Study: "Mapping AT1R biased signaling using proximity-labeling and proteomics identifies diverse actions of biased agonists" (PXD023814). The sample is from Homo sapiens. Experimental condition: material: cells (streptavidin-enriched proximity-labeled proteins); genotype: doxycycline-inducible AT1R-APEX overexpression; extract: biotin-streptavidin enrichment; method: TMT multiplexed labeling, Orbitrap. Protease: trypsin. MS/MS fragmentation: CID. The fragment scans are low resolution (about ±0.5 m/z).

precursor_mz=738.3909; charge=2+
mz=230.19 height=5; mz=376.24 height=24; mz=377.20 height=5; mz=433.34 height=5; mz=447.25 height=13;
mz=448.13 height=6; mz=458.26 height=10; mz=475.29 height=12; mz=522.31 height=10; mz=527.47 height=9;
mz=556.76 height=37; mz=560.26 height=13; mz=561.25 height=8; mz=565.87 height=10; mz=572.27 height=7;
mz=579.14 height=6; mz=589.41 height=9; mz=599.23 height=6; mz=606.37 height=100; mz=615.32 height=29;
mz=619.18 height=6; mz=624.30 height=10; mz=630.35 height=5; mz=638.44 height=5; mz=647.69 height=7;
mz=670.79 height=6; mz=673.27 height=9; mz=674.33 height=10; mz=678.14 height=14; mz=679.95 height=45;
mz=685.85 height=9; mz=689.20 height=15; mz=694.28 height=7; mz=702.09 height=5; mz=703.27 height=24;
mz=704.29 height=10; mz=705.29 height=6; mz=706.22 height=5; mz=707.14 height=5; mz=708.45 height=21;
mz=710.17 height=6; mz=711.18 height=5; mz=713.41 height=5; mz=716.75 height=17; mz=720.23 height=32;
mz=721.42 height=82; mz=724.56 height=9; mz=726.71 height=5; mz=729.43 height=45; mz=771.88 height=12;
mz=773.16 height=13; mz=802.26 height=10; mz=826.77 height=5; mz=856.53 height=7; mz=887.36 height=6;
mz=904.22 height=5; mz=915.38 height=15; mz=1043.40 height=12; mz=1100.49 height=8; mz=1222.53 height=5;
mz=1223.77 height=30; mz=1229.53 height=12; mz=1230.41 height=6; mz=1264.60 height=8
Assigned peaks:
y(4) 433.34
y(5) +Q 561.25
b(3) +[+229.1629]-AQM 560.26
b(6) +NQI 915.38
b(7) +Q 1043.40
b(9) +SV 1229.53
a(6) 887.36
y(6) or b(4) 674.33
y(7) or b(5) 802.26
prec-H2O²⁺ 729.43
b(9) isotope 1230.41
Match: [+229.1629]-AQMNQIQSVEV
How sure: 0.90
PTMs: a TMT 6/10/11-plex tag on the N-terminus
Formula: C59[13C]4H107N16[15N]O21S
Monoisotopic mass: 1474.7653 Da
Mass error: +1.3 ppm
Intensity explained: 16%
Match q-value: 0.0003
Protein: Isoform 2 of Ephrin type-B receptor 2 (EPHB2, P29323-2)
Location: 976-986
Taxon: Homo sapiens
Measured neutral mass: 1474.767 Da
Order not fixed by the main ion series: A1-M3, N4-I6, S8-V9, E10-V11